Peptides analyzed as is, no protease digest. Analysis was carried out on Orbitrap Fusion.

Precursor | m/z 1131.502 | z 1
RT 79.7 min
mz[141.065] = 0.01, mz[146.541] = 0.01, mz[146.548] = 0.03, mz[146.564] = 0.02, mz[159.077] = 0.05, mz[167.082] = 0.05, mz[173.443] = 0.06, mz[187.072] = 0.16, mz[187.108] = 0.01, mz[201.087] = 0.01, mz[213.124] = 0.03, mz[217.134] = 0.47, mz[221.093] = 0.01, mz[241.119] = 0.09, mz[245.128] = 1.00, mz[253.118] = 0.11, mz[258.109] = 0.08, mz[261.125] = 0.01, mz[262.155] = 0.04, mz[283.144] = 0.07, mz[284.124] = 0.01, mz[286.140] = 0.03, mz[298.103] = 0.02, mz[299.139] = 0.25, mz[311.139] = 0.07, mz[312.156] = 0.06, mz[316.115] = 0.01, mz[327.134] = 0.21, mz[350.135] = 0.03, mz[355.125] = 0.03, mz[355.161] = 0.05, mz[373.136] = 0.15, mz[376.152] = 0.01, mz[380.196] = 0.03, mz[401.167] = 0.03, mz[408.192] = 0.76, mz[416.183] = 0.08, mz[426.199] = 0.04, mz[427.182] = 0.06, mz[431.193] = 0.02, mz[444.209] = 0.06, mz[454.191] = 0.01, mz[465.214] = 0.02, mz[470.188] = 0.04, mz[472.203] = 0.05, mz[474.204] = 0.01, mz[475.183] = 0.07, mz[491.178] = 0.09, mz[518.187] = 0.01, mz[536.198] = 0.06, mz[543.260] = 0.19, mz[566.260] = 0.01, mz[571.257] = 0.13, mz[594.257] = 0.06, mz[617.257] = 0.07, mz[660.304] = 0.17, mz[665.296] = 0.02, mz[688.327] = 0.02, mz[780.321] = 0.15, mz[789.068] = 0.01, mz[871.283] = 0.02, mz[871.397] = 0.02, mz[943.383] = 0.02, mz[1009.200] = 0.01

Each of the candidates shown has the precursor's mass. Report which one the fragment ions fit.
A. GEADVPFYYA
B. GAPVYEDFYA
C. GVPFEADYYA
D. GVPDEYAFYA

Choice A, GEADVPFYYA. Counting the matched b and y ions gives 7 for A, 1 for B, 2 for C and 1 for D.

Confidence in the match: confident
Peaks accounted for: y5 = 660.30; b2 = 187.07; b4 = 373.14; y2 = 253.12; y3 = 416.18; b3 = 258.11; a5 = 444.21; b5 = 472.20; a2 = 159.08; b5-H2O = 454.19